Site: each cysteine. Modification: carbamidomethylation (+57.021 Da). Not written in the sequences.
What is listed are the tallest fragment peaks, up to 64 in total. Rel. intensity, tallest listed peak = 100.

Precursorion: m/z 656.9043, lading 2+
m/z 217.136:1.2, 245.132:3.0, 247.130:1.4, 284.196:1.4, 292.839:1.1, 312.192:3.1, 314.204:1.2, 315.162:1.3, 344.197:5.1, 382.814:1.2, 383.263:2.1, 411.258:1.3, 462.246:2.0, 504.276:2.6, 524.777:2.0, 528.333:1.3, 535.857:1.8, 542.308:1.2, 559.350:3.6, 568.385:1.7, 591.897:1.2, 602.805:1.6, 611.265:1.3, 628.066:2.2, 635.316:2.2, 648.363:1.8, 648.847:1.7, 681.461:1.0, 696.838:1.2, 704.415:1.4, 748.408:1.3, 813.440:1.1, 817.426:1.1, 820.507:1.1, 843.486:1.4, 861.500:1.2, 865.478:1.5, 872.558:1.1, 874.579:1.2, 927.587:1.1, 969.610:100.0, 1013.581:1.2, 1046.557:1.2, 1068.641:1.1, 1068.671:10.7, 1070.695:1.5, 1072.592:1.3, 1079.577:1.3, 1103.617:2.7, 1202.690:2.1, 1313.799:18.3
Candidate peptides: {"MLVPK(hib)VVTALR": "tentative, 40%"}
Neutral mass: 1311.794 Da
What each peak is: y5 at 559.350, y7 at 872.558, y8 at 969.610, y9 at 1068.671, b2 at 245.132, b3 at 344.197, a2 at 217.136, int(PK(hib)-CO) at 284.196, int(PK(hib)) at 312.192, int(K(hib)V) at 314.204, int(VPK(hib)) at 411.258

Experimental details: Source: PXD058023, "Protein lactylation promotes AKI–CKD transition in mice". The sample originates from Mus musculus. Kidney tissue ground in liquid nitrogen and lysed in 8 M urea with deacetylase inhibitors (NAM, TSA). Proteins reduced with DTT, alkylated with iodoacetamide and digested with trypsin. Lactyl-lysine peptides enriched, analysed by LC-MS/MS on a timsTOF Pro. Recorded for this sample: material: kidney. Proteins were proteolysed with trypsin. The instrument in this experiment was timsTOF Pro. Note that fragments of known charge are reported as if singly charged.